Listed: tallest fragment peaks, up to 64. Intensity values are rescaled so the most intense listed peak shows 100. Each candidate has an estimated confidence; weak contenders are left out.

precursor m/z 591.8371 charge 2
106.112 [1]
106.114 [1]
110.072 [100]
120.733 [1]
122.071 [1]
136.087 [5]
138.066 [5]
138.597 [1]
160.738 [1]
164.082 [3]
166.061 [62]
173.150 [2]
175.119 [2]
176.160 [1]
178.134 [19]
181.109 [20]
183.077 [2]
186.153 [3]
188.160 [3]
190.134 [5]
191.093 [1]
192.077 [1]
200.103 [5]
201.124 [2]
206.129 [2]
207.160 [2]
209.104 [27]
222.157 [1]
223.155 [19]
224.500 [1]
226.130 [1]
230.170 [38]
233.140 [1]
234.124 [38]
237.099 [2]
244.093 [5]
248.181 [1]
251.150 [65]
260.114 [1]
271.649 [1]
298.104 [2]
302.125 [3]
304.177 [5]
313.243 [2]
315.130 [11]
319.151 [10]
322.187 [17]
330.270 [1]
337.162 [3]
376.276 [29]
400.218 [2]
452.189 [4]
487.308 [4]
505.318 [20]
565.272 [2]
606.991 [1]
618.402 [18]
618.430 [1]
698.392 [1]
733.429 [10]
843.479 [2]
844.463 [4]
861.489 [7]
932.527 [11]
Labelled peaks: 376.276 (y1 +K[+229.1629]); 505.318 (y2 +E); 618.402 (y3 +I); 733.429 (y4 +D); 861.489 (y5 +Q); 932.527 (y6 +A); 251.150 (b2 +IH); 322.187 (b3 +A); 565.272 (b5 +QD); 487.308 (y2-H2O); 843.479 (y5-H2O); 844.463 (y5-NH3); 233.140 (b2-H2O); 304.177 (b3-H2O); 223.155 (a2); 181.109 (internal-HA-CO); 200.103 (internal-AQ); 209.104 (internal-HA); 244.093 (internal-QD); 315.130 (internal-AQD); 337.162 (internal-HAQ); 452.189 (internal-HAQD); 110.072 (H immonium); 230.170 (cleaved tag)
Interpretation: IHAQDIEK[+229.1629]
Assignment confidence: very strong, 99%
Runners-up: -
PTMs: a TMT 6/10/11-plex tag on K8
Elemental formula: C49[13C]4H88N13[15N]O16
Error: -0.9 ppm
Explained intensity: 68%
Backbone bonds with an ion: 6 of 7
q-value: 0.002

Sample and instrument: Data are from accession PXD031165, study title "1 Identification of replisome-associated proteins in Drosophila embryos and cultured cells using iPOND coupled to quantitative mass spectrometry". The sample comes from Drosophila melanogaster. The sample: material: whole embryos; time: 3-5 h after egg laying (post-MZT); extract: iPOND streptavidin pull-down of EdU-labelled nascent chromatin; multiplexed conditions: EdU pulse and thymidine chase replicates. Digestion: trypsin. Fragmentation method: HCD.